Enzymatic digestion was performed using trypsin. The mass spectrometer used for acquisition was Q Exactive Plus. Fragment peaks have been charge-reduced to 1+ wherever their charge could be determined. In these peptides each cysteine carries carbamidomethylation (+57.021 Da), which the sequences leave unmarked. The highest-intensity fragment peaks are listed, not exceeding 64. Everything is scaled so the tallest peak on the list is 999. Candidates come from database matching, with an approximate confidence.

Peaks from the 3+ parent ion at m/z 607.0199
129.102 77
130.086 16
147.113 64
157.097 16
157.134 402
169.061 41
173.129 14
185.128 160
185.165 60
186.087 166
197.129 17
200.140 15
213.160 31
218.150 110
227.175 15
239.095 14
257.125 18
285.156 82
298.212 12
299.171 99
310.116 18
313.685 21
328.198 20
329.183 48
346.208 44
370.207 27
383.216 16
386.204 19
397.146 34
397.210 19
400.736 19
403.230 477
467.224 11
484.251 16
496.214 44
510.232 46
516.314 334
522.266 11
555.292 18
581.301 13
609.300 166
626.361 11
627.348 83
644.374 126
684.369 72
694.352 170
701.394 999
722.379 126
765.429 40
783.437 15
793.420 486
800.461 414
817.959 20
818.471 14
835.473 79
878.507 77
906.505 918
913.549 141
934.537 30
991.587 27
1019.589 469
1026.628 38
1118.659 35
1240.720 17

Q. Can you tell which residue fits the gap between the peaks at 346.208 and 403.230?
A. Delta = 57.022; match: glycine (G) (residue mass 57.021).

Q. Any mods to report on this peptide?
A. No.

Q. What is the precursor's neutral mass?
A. Neutral mass = 3 × (m/z − 1.00728) = 1818.038 Da.

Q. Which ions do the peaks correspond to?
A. 147.11 = y1 +K | 218.15 = y2 +A | 346.21 = y3 +Q | 403.23 = y4 +G | 516.31 = y5 +I | 644.37 = y6 +Q | 701.39 = y7 +G | 800.46 = y8 +V | 400.74 = y8^2 | 913.55 = y9 +L | 1026.63 = y10 +L | 1240.72 = y12 +DV | 817.96 = y16^2 | 185.13 = b2 +AI | 298.21 = b3 +L | 694.35 = b7 | 793.42 = b8 +V | 397.21 = b8^2 | 906.51 = b9 +L | 1019.59 = b10 +L | 1118.66 = b11 +V | 129.10 = y1-18 | 130.09 = y1-17 | 200.14 = y2-18 | 328.20 = y3-18 | 329.18 = y3-17 | 386.20 = y4-17 | 627.35 = y6-17 | 684.37 = y7-17 | 783.44 = y8-17 | 157.13 = a2 | 765.43 = a8 | 878.51 = a9 | 991.59 = a10 | 157.10 = internal VG | 185.17 = internal VL-28 | 186.09 = internal GQ | 213.16 = internal VL | 227.18 = internal IL | 257.13 = internal GQA | 285.16 = internal VGQ | 299.17 = internal GQI | 310.12 = internal GHD | 370.21 = internal IGQA | 397.15 = internal SGHD

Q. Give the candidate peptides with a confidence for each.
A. AILSGHDVLLVGQIGQAK (confidence 99%)

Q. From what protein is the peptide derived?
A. Putative Mg-chelatase subunit (NVIE_008220, A0A060HIB4), residues 96 to 113.

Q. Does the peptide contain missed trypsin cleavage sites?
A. Zero.

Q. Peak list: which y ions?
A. y1, y2, y3, y4, y5, y6, y7, y8, y9, y10, y12 and y16.